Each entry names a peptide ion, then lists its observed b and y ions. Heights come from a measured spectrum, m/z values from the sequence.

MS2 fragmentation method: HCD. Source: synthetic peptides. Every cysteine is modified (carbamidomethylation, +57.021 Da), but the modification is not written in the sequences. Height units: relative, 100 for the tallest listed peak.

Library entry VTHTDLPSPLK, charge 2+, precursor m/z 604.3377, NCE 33
[147.113, 43%] [y1]|[201.123, 9%] [b2]|[260.197, 12%] [y2]|[338.182, 22%] [b3]|[357.250, 71%] [y3]|[382.701, 3%] [b7²⁺]
[426.217, 2%] [b8²⁺]|[439.230, 12%] [b4]|[444.282, 11%] [y4]|[504.280, 93%] [y9²⁺]|[541.334, 54%] [y5]|[554.257, 24%] [b5]
[554.803, 33%] [y10²⁺]|[654.419, 39%] [y6]|[667.341, 39%] [b6]|[764.394, 2%] [b7]|[769.445, 40%] [y7]|[851.426, 21%] [b8]
[870.493, 100%] [y8]|[948.479, 2%] [b9]|[1007.552, 32%] [y9]|[1061.563, 4%] [b10]|[1108.600, 5%] [y10]

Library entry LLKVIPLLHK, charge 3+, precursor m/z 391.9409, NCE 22
[147.113, 5%] [y1]|[199.132, 3%] [y3²⁺]|[227.175, 16%] [b2]|[284.172, 17%] [y2]|[284.215, 11%] [b5²⁺]|[304.200, 100%] [y5²⁺]
[332.741, 27%] [b6²⁺]|[355.270, 8%] [b3]|[360.742, 2%] [y6²⁺]|[389.283, 4%] [b7²⁺]|[397.256, 46%] [y3]|[410.276, 3%] [y7²⁺]
[454.339, 36%] [b4]|[474.324, 54%] [y8²⁺]|[510.340, 28%] [y4]|[514.355, 2%] [b9²⁺]|[530.866, 31%] [y9²⁺]|[567.423, 34%] [b5]
[607.393, 83%] [y5]|[664.476, 5%] [b6]|[720.477, 5%] [y6]|[777.560, 4%] [b7]|[819.545, 7%] [y7]|[890.644, 1%] [b8]

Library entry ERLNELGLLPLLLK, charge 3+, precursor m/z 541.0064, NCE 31
[147.113, 15%] [y1]|[260.197, 9%] [y2]|[292.213, 5%] [y5²⁺]|[321.664, 4%] [b5²⁺]|[348.755, 4%] [y6²⁺]|[373.281, 11%] [y3]
[406.717, 3%] [b7²⁺]|[486.365, 3%] [y4]|[513.278, 9%] [b4]|[583.418, 100%] [y5]|[642.321, 61%] [b5]|[696.502, 37%] [y6]
[755.405, 10%] [b6]|[809.586, 13%] [y7]|[812.426, 41%] [b7]|[866.607, 54%] [y8]|[925.510, 35%] [b8]

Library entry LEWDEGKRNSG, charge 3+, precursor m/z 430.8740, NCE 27
[243.134, 12%] [b2]|[309.670, 4%] [y6²⁺]|[374.191, 10%] [y7²⁺]|[431.704, 13%] [y8²⁺]|[433.215, 4%] [y4]|[524.744, 100%] [y9²⁺]
[561.310, 1%] [y5]|[589.265, 67%] [y10²⁺]|[618.332, 8%] [y6]|[747.374, 8%] [y7]|[862.401, 12%] [y8]

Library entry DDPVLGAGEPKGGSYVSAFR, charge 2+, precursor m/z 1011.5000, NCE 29
[175.119, 5%] [y1]|[328.114, 23%] [b3]|[427.182, 27%] [b4]|[480.257, 5%] [y4]|[540.266, 16%] [b5]|[584.809, 7%] [y11²⁺]
[597.288, 11%] [b6]|[668.325, 11%] [b7]|[677.841, 5%] [y13²⁺]|[713.360, 7%] [y14²⁺]|[725.346, 7%] [b8]|[741.870, 16%] [y15²⁺]
[742.388, 16%] [y6]|[798.412, 25%] [y16²⁺]|[854.389, 7%] [b9]|[886.442, 5%] [y8]|[896.473, 100%] [y18²⁺]|[943.463, 14%] [y9]
[953.987, 9%] [y19²⁺]|[1168.611, 64%] [y11]|[1297.654, 7%] [y12]|[1354.675, 23%] [y13]|[1425.712, 9%] [y14]|[1482.734, 32%] [y15]
[1595.818, 9%] [y16]

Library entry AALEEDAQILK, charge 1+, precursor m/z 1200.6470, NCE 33
[147.113, 10%] [y1]|[256.166, 23%] [b3]|[260.197, 20%] [y2]|[373.281, 22%] [y3]|[385.208, 35%] [b4]|[501.340, 38%] [y4]
[514.251, 28%] [b5]|[572.377, 61%] [y5]|[629.278, 71%] [b6]|[687.404, 32%] [y6]|[700.315, 79%] [b7]|[816.446, 17%] [y7]
[828.373, 100%] [b8]|[941.457, 47%] [b9]|[945.489, 12%] [y8]|[1054.542, 8%] [b10]|[1058.573, 11%] [y9]|[1129.610, 3%] [y10]

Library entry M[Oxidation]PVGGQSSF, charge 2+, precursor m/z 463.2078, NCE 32
[166.086, 100%] [y1]|[245.095, 12%] [b2]|[253.118, 22%] [y2]|[344.164, 21%] [b3]|[401.185, 8%] [b4]|[458.207, 18%] [b5]
[586.265, 17%] [b6]|[673.297, 6%] [b7]|[760.329, 3%] [b8]